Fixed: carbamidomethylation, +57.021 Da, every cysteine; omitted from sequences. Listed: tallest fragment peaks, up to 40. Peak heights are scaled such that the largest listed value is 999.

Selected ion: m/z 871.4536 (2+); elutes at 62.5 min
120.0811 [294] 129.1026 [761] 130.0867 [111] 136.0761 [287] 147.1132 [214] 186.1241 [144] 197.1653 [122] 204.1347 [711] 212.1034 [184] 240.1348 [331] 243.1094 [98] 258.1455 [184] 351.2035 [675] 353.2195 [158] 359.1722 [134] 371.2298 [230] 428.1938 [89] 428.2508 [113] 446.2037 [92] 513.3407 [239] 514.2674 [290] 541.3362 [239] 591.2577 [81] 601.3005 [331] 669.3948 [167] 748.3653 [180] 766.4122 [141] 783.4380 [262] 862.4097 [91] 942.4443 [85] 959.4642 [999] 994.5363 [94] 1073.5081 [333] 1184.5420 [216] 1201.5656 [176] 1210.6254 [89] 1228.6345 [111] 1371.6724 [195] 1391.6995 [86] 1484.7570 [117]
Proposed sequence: KELGIQNPNFSYFGK
How sure: very high
PTMs: none
Theoretical neutral mass: 1740.8835 Da
Matched intensity: 97%
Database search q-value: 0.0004
Neutral mass: 1740.893 Da
Order not shown by the fragments: K1-E2
Peak annotations:
* 120.0811 = F immonium
* 129.1026 = y1-H2O+
* 130.0867 = y1-NH3+
* 136.0761 = Y immonium
* 147.1132 = y1+
* 186.1241 = y2-H2O+
* 204.1347 = y2+
* 212.1034 = int. NP
* 240.1348 = b2-H2O+
* 243.1094 = int. QN
* 258.1455 = b2+
* 351.2035 = y3+
* 353.2195 = b3-H2O+
* 359.1722 = int. PNF
* 371.2298 = b3+
* 428.2508 = b4+
* 446.2037 = int. PNFS
* 513.3407 = a5+
* 514.2674 = y4+
* 541.3362 = b5+
* 601.3005 = y5+
* 669.3948 = b6+
* 748.3653 = y6+
* 766.4122 = b7-NH3+
* 783.4380 = b7+
* 862.4097 = y7+
* 942.4443 = y8-NH3+
* 959.4642 = y8+
* 994.5363 = b9+
* 1073.5081 = y9+
* 1184.5420 = y10-NH3+
* 1201.5656 = y10+
* 1210.6254 = b11-H2O+
* 1228.6345 = b11+
* 1371.6724 = y12+
* 1391.6995 = b12+
* 1484.7570 = y13+

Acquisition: The peptides come from proteins digested with trypsin. Measured on Orbitrap Fusion Lumos (HCD).